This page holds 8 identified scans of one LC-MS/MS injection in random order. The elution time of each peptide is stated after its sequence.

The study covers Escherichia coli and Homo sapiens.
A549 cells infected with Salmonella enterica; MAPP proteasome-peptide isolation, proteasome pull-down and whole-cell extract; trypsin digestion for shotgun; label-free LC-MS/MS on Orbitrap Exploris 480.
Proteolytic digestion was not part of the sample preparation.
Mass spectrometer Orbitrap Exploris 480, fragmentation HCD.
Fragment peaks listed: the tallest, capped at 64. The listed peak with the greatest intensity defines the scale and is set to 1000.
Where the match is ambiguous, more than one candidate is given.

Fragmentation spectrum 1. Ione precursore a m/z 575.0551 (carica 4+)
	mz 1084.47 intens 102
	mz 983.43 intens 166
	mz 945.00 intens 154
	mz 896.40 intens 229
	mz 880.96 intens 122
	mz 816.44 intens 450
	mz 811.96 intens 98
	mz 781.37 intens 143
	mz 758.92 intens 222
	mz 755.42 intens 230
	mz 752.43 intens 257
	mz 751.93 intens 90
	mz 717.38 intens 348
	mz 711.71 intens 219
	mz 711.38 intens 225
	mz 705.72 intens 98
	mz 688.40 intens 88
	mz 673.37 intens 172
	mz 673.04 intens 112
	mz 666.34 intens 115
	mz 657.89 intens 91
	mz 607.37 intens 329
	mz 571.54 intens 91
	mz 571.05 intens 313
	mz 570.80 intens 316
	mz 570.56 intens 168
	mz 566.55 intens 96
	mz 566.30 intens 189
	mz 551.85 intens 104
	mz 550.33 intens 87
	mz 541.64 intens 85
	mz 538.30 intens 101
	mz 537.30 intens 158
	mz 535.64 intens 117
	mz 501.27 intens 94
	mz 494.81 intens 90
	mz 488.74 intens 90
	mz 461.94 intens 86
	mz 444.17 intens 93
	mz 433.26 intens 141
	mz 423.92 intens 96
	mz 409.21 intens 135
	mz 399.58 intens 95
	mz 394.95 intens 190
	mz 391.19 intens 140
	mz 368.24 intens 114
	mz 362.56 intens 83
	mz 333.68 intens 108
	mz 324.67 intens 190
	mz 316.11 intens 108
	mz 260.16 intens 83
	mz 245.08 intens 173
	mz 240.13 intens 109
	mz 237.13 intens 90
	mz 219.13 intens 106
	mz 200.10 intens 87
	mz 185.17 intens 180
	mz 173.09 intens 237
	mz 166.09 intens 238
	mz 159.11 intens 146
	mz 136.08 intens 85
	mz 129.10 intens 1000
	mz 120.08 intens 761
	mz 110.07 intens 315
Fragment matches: {"y1 +F": 166.09, "y3 +KD": 409.21, "y4 +K": 537.30, "y5 +E": 666.34, "y5 2+": 333.68, "y6 +D": 781.37, "y6 2+": 391.19, "y7 +D": 896.40, "y8 +S": 983.43, "y9 +T": 1084.47, "b2 +VH": 237.13, "b8 2+": 494.81, "b9 3+ +P": 362.56, "b10 2+ +Q": 607.37, "b11 2+ +T": 657.89, "b13 2+ +SD": 758.92, "b14 2+ +D": 816.44, "b15 2+ +E": 880.96, "b16 2+ +K": 945.00, "b17 3+ +K": 673.04, "b18 3+ +D": 711.38, "y5-H2O 2+": 324.67, "precursor-H2O 4+": 570.56, "precursor-NH3 4+": 570.80, "internal DE": 245.08, "immonium H": 110.07, "immonium F": 120.08, "precursor-NH3 4+ M+1": 571.05, "b17 3+ M+1": 673.37}
Candidates, best first:
1. VHTRRPKLPQTSDDEKKDF, almost certain
RT: 22.8 min

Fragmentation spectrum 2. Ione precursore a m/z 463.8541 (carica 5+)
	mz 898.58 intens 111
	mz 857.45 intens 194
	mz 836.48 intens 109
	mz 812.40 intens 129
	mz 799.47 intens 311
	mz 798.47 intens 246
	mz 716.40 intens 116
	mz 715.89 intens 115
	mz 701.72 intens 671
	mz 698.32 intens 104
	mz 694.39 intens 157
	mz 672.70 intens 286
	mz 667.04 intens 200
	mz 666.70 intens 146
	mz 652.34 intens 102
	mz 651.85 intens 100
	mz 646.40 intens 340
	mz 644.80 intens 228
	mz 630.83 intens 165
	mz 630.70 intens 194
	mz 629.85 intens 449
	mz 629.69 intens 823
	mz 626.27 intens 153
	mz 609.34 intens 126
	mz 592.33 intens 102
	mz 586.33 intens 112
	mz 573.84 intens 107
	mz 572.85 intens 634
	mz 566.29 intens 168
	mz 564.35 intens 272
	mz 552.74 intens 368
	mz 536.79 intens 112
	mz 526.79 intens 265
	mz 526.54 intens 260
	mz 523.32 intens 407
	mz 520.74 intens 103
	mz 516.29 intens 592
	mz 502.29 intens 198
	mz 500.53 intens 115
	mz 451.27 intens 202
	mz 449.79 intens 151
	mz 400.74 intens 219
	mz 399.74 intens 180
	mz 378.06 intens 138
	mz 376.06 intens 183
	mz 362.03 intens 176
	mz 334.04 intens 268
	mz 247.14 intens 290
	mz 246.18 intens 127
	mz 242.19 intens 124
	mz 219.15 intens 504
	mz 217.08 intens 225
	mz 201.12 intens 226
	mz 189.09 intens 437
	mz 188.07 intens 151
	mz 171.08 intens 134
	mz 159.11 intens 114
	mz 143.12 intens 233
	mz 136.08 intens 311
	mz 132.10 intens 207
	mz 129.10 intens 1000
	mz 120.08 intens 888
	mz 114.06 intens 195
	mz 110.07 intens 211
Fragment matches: {"y1 +L": 132.10, "y4 +YRD": 566.29, "y5 +K": 694.39, "y6 +Y": 857.45, "y8 2+ +SK": 536.79, "y9 2+ +V": 586.33, "y10 2+ +M": 651.85, "y11 2+ +K": 715.89, "y13 2+ +LK": 836.48, "y15 3+ +SQ": 629.69, "y16 3+ +E": 672.70, "y17 3+ +S": 701.72, "b1 +[Acetyl]-A": 114.06, "b6-H2O": 626.27, "immonium Y": 136.08, "y11 2+ M+1": 716.40}
Candidates, best first:
1. [Acetyl]-AVSESQLKKMVSKYKYRDL, almost certain
RT: 58.4 min

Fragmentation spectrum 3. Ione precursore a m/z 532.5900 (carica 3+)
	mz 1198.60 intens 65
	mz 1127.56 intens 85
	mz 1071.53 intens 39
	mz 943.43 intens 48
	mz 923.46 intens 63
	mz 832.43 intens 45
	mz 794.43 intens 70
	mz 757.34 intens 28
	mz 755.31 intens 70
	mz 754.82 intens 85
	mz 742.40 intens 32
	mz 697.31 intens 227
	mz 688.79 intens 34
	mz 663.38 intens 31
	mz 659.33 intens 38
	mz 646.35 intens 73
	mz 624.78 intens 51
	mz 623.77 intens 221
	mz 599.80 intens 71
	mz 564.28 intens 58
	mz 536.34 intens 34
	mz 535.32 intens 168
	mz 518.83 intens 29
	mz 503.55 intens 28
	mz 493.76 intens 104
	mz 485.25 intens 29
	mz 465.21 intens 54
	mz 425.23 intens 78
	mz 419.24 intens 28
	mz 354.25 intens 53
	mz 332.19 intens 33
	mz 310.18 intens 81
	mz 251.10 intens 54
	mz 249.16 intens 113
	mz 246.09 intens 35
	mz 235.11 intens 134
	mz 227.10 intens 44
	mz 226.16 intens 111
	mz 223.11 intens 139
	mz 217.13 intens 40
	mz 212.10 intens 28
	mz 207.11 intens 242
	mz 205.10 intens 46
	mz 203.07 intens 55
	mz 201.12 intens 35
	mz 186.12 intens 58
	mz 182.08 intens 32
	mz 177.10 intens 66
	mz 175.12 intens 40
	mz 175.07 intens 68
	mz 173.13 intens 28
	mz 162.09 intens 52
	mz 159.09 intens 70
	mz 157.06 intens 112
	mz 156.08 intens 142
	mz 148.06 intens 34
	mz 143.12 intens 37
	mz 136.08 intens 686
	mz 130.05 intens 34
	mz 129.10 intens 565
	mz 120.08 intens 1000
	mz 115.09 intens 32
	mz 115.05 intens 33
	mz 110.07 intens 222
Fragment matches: {"y1 +Y": 182.08, "y2 +K": 310.18, "y4 +PK": 535.32, "y5 +Q": 663.38, "y6 +M": 794.43, "y7 +E": 923.46, "y9 +GF": 1127.56, "y9 2+": 564.28, "y10 +A": 1198.60, "y10 2+": 599.80, "b2 +FS": 235.11, "y5-NH3": 646.35, "a2": 207.11, "internal GF-CO": 177.10, "internal GF": 205.10, "internal SY-CO": 223.11, "internal PK": 226.16, "internal SY": 251.10, "internal PKK": 354.25, "immonium F": 120.08, "immonium Y": 136.08}
Candidates, best first:
1. FSYAGFEMQPKKY, almost certain
RT: 54.0 min

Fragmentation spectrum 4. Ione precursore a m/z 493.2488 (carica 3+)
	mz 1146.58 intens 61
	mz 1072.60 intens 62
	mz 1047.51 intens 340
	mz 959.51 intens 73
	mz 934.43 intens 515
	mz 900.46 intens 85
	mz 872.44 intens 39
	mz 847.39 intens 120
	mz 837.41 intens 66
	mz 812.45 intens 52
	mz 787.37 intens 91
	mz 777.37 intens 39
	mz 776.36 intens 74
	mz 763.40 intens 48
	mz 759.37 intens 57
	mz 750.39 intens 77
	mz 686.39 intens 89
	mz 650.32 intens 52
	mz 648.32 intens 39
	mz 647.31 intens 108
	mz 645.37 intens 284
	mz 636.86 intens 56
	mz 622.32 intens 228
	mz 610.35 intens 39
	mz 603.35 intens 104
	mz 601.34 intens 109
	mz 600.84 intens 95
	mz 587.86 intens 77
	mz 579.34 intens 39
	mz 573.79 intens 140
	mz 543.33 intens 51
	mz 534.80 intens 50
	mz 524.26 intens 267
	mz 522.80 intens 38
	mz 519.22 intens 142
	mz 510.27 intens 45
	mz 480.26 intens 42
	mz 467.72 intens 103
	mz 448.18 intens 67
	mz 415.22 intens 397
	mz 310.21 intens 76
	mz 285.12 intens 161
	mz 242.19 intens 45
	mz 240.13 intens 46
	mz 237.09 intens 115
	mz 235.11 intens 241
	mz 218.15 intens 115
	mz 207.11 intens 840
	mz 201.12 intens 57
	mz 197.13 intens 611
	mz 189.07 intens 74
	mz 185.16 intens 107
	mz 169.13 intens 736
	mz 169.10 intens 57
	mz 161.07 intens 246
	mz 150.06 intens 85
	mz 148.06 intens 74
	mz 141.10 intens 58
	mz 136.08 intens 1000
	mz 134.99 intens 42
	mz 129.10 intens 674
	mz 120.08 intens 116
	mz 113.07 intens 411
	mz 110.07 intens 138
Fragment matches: {"y1 +E": 148.06, "y2 +H": 285.12, "y3 +Y": 448.18, "y4 +A": 519.22, "y5 +K": 647.31, "y6 +E": 776.36, "y7 +A": 847.39, "y8 +S": 934.43, "y8 2+": 467.72, "y9 +I": 1047.51, "y9 2+": 524.26, "y10 +V": 1146.58, "y10 2+": 573.79, "y11 2+ +P": 622.32, "y11 3+": 415.22, "b2 +YA": 235.11, "b9": 959.51, "b9 2+": 480.26, "a2": 207.11, "internal AP-CO": 141.10, "internal AP": 169.10, "internal PV-CO": 169.13, "internal PV": 197.13, "internal IS": 201.12, "internal PVI": 310.21, "immonium H": 110.07, "immonium Y": 136.08}
Candidates, best first:
1. YAPVISAEKAYHE, almost certain
RT: 39.2 min

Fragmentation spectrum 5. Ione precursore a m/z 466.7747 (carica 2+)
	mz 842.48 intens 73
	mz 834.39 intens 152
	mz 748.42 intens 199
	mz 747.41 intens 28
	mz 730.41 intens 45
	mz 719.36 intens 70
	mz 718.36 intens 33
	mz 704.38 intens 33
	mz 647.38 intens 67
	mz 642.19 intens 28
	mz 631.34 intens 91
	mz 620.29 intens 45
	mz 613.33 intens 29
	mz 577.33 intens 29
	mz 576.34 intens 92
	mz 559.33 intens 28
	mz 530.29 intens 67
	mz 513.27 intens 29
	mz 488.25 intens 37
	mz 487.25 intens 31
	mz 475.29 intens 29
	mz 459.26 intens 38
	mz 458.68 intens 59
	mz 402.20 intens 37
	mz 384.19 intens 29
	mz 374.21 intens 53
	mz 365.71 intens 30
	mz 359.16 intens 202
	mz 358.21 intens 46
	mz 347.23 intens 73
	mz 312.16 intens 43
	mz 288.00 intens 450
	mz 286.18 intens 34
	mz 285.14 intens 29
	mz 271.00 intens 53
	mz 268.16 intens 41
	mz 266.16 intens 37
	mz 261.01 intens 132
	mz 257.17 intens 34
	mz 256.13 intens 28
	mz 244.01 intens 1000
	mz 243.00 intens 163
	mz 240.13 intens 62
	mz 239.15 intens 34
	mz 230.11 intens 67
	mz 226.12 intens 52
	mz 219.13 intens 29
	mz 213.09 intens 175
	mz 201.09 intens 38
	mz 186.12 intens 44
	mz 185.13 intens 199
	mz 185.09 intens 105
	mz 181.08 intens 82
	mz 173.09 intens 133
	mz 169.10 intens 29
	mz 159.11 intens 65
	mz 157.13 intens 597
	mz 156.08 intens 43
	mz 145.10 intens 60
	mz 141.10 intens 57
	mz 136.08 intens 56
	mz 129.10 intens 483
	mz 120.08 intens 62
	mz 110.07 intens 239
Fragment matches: {"y2 +TV": 219.13, "y3 +K": 347.23, "y4 +Q": 475.29, "y5 +T": 576.34, "y6 +A": 647.38, "y7 +T": 748.42, "b2 +AI": 185.13, "b3 +T": 286.18, "y7-H2O": 730.41, "y7-H2O 2+": 365.71, "b3-H2O": 268.16, "a2": 157.13, "internal TQK": 358.21, "internal TATQ": 402.20, "internal TQKT": 459.26}
Candidates, best first:
1. AITATQKTV, almost certain
RT: 22.6 min

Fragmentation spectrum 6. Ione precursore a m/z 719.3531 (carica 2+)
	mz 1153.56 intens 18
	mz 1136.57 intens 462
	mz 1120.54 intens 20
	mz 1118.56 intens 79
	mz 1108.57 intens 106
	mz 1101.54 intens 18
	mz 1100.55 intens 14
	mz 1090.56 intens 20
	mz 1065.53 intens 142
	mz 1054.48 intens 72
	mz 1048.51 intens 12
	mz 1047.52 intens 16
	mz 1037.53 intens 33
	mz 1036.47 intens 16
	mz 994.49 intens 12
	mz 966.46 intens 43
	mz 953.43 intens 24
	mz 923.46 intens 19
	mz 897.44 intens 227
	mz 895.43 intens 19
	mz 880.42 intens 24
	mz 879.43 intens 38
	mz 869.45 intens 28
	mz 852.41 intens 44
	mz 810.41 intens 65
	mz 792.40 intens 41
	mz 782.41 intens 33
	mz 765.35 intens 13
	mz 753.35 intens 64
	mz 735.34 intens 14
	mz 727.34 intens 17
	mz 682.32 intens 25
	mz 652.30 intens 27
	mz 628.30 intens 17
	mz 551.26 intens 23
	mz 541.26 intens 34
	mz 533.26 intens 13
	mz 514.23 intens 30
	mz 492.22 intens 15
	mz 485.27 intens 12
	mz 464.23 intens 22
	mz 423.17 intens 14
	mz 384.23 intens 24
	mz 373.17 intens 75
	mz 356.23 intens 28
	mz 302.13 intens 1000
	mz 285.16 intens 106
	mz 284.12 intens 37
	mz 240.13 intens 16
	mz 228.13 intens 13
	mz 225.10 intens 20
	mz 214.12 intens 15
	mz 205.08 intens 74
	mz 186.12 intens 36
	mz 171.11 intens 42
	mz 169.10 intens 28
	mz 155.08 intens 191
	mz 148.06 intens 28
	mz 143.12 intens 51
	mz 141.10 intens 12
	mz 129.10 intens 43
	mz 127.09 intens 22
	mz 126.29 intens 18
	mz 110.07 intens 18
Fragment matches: {"y1 +E": 148.06, "y2 +G": 205.08, "y3 +P": 302.13, "y4 +A": 373.17, "y6 +PA": 541.26, "y7 +S": 628.30, "y8 +H": 765.35, "y10 +TS": 953.43, "y11 +T": 1054.48, "y12 +V": 1153.56, "b2 +GL": 171.11, "b3 +N": 285.16, "b4 +V": 384.23, "b5 +T": 485.27, "b8 +TSH": 810.41, "b9 +S": 897.44, "b10 +P": 994.49, "b11 +A": 1065.53, "b12 +A": 1136.57, "y3-H2O": 284.12, "y11-H2O": 1036.47, "b8-H2O": 792.40, "b9-H2O": 879.43, "b9-NH3": 880.42, "b11-H2O": 1047.52, "b11-NH3": 1048.51, "b12-H2O": 1118.56, "a2": 143.12, "a4": 356.23, "a8": 782.41, "a9": 869.45, "a12": 1108.57, "internal PG-CO": 127.09, "internal PA-CO": 141.10, "internal PG": 155.08, "internal PA": 169.10, "internal NV-CO": 186.12, "internal NV": 214.12, "internal SH": 225.10, "internal LN": 228.13, "internal PAA": 240.13, "immonium H": 110.07}
Candidates, best first:
1. GLNVTTSHSPAAPGE, almost certain
RT: 34.0 min

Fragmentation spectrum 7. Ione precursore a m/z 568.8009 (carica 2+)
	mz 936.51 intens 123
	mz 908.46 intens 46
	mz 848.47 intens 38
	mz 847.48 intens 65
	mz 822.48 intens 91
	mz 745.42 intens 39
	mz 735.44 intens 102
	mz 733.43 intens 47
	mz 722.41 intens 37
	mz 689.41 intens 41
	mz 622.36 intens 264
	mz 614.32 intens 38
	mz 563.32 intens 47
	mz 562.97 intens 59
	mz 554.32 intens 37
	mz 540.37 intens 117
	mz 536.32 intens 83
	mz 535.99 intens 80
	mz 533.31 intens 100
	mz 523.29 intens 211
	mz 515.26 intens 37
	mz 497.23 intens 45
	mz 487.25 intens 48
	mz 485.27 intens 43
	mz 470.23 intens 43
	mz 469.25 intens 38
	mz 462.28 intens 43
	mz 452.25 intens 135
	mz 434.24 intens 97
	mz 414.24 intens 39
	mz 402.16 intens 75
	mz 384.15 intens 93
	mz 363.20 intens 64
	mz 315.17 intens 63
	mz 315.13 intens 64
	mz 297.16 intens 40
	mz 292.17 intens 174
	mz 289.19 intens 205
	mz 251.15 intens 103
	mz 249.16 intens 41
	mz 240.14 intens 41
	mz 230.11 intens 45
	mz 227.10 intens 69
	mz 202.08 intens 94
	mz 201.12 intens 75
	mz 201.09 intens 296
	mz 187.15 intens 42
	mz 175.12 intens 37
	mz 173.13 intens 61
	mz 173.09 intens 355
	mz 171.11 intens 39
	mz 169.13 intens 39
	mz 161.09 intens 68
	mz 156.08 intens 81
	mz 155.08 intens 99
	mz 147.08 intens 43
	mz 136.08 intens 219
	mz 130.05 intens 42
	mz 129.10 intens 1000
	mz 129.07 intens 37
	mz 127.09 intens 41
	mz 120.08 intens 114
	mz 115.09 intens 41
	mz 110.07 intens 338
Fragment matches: {"y2 +AA": 161.09, "y3 +K": 289.19, "y4 +Y": 452.25, "y5 +A": 523.29, "y6 +V": 622.36, "y7 +L": 735.44, "y8 +S": 822.48, "y9 +N": 936.51, "b2 +AE": 201.09, "b3 +N": 315.13, "b4 +S": 402.16, "b5 +L": 515.26, "b6 +V": 614.32, "y4-H2O": 434.24, "b4-H2O": 384.15, "b5-H2O": 497.23, "a2": 173.09, "internal NSL-H2O": 297.16, "internal NSL": 315.17, "internal AYK": 363.20, "immonium Y": 136.08}
Candidates, best first:
1. AENSLVAYKAA, almost certain
RT: 36.4 min

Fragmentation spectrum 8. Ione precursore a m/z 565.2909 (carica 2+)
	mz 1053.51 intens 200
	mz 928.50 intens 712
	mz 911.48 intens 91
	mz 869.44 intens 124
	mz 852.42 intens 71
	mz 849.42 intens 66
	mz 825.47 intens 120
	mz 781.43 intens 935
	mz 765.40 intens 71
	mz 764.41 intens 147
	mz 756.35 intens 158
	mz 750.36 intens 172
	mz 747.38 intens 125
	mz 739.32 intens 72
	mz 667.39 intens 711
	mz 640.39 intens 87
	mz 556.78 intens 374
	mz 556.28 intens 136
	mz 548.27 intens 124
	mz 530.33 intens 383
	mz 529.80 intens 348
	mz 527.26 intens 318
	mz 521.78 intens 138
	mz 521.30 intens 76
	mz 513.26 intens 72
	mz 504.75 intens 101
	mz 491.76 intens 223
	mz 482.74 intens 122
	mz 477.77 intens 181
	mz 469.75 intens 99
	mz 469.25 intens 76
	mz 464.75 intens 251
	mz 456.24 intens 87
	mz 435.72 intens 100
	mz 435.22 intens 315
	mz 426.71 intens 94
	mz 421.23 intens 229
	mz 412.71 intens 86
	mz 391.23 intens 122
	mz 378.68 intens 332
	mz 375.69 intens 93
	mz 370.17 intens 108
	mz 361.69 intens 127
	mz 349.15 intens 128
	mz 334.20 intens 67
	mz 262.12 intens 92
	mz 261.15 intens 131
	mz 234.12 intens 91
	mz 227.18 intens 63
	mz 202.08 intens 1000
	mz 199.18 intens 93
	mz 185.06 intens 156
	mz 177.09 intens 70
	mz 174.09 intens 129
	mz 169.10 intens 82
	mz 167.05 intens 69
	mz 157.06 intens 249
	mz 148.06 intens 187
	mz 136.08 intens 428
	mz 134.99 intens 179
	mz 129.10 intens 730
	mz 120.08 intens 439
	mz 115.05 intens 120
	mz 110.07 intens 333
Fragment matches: {"y1 +E": 148.06, "y2 +L": 261.15, "y4 +RL": 530.33, "y5 +H": 667.39, "y5 2+": 334.20, "y6 +N": 781.43, "y7 +F": 928.50, "y7 2+": 464.75, "y8 2+ +N": 521.78, "b2 +SN": 202.08, "b3 +F": 349.15, "b6 +NHR": 756.35, "b6 2+": 378.68, "b7 +L": 869.44, "b7 2+": 435.22, "b8 2+ +L": 491.76, "y6-NH3": 764.41, "y7-NH3": 911.48, "y7-NH3 2+": 456.24, "y8-NH3 2+": 513.26, "b2-NH3": 185.06, "b6-NH3": 739.32, "b6-NH3 2+": 370.17, "b7-NH3": 852.42, "b7-NH3 2+": 426.71, "a2": 174.09, "precursor-H2O 2+": 556.28, "precursor-NH3 2+": 556.78, "internal LL-CO": 199.18, "internal LL": 227.18, "internal NF-CO": 234.12, "internal NF": 262.12, "internal NHRL": 521.30, "immonium H": 110.07, "immonium F": 120.08}
Candidates, best first:
1. SNFNHRLLE, almost certain
RT: 32.8 min